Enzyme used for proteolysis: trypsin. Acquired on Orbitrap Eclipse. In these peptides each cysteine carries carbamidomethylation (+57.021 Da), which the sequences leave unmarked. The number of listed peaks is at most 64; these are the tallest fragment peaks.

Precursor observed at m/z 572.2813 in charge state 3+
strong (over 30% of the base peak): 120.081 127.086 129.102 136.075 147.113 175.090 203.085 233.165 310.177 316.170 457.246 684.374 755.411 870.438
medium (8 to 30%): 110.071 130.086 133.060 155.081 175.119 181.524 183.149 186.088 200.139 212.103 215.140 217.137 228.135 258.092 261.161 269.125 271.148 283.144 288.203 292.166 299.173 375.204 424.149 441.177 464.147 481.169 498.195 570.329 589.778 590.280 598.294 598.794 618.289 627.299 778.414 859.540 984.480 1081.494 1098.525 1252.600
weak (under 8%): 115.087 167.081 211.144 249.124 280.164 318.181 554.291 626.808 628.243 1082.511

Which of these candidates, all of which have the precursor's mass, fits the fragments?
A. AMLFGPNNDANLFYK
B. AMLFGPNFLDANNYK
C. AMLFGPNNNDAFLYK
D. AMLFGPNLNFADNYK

Choose A, AMLFGPNNDANLFYK.

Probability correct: 0.99
Assigned peaks: 147.113 = y1; 310.177 = y2; 457.246 = y3; 570.329 = y4; 684.374 = y5; 755.411 = y6; 870.438 = y7; 984.480 = y8; 1098.525 = y9; 598.294 = y10++; 1252.600 = y11; 626.808 = y11++; 203.085 = b2; 316.170 = b3; 129.102 = y1-H2O; 130.086 = y1-NH3; 292.166 = y2-H2O; 1081.494 = y9-NH3; 589.778 = y10-NH3++; 618.289 = y11-NH3++; 175.090 = a2; 127.086 = internal GP-CO; 155.081 = internal GP; 186.088 = internal AN; 200.139 = internal NL-CO; 212.103 = internal PN; 228.135 = internal NL; 233.165 = internal LF-CO; 261.161 = internal LF; 269.125 = internal GPN; 299.173 = internal ANL; 318.181 = internal LFG; 375.204 = internal NLF; 441.177 = internal PNND; 120.081 = imm. F; 136.075 = imm. Y; 590.280 = y10-NH3++ M+1; 598.794 = y10++ M+1